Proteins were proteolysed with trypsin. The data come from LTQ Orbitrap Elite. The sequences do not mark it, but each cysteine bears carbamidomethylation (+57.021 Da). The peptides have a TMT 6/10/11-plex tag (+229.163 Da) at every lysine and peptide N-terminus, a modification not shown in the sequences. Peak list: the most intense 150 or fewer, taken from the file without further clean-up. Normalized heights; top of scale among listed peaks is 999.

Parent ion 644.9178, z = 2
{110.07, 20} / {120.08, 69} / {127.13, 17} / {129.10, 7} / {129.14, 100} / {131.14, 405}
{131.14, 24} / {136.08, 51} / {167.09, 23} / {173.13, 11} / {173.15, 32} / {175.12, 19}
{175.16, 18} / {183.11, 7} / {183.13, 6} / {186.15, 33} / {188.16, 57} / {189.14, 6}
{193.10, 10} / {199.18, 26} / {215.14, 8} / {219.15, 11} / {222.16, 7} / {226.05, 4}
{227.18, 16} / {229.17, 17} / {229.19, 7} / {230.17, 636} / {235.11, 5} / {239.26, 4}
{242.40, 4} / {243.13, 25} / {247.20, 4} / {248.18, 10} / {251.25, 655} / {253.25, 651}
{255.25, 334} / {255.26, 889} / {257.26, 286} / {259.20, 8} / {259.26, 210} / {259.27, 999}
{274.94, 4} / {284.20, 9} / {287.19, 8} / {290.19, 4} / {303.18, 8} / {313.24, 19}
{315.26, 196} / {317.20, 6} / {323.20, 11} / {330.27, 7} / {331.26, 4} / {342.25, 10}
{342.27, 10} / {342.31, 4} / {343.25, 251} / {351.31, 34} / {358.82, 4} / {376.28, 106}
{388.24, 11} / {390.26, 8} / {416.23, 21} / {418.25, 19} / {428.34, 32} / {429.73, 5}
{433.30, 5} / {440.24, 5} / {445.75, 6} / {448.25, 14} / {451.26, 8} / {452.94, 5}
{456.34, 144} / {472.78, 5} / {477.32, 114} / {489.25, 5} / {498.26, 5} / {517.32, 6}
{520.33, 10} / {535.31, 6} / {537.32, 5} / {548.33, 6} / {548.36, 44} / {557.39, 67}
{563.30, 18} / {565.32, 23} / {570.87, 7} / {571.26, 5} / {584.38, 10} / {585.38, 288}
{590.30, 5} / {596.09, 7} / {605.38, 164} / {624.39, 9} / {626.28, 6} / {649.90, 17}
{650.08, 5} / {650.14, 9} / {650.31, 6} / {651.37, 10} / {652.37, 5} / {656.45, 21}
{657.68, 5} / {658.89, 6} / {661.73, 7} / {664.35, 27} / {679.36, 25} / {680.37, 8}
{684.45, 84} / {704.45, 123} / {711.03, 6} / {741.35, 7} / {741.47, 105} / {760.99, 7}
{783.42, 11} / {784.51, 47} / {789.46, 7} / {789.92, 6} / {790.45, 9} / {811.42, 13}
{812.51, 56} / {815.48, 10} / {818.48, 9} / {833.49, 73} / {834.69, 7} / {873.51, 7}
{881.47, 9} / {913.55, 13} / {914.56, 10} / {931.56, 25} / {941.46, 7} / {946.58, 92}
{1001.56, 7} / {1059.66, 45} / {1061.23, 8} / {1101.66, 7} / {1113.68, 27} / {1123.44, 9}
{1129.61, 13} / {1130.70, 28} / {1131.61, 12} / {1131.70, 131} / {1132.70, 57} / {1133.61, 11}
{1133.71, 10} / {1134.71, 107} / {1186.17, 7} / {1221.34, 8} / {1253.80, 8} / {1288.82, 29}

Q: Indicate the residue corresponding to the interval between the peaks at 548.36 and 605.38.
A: The two peaks differ by 57.02; this matches glycine (G), residue mass 57.02.

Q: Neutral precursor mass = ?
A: Neutral mass: 1287.821 Da; formula: (m/z − 1.00728) × 2.

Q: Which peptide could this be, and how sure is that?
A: LLEVGATK
Estimated probability: 99%
Also possible: none found

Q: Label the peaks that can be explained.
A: cleaved tag (230.17) | reporter (131.14) | b3+ (585.38) | b1+ (343.25) | a1+ (315.26) | y4+ (605.38) | b2+ (456.34) | y5+ (704.45) | y2+ (477.32) | y1+ (376.28) | b5+ (741.47) | reporter (129.14) | y7+ (946.58) | b4+ (684.45) | y6+ (833.49) | a3+ (557.39) | b6+ (812.51) | a6+ (784.51) | y3+ (548.36) | a2+ (428.34) | precursor+ (1288.82) | reporter (131.14) | a4+ (656.45) | reporter (127.13) | b7+ (913.55) | b7+ 13C (914.56) | y6-H2O+ (815.48)

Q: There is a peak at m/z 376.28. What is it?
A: That's y1+ at m/z 376.28, in other words the last residue (K), charge 1+.